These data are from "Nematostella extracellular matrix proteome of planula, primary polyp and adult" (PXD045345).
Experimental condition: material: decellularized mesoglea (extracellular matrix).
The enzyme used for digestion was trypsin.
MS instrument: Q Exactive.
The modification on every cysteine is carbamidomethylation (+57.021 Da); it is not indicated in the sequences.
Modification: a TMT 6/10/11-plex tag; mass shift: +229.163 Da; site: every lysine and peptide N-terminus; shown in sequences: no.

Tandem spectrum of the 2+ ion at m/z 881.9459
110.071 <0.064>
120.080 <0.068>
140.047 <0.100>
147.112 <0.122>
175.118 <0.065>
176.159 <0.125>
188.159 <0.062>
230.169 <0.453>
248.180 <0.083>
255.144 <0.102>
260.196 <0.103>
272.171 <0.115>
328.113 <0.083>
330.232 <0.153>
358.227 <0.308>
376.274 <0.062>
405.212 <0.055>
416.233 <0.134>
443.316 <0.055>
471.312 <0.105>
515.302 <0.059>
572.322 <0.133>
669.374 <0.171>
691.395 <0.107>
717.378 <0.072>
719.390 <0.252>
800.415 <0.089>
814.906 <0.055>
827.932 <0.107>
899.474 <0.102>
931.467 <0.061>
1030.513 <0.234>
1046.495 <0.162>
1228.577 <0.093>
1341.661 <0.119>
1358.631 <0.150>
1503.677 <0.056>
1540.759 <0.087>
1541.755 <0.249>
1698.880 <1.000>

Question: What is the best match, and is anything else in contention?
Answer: QLMDM(+15.99)PANLMTPR
Estimated confidence: 85%
Alternative assignments: QLM(+15.99)DMPANLMTPR, 10%

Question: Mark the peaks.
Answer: y1 = 175.118; whole tag = 230.169; y2-NH3 = 255.144; y2 = 272.171; a1 = 330.232; b1 = 358.227; a2 = 443.316; b2 = 471.312; b4 = 717.378; b5-CH4SO = 800.415; y8 = 899.474; y11-CH4SO = 1228.577; y12-CH4SO = 1341.661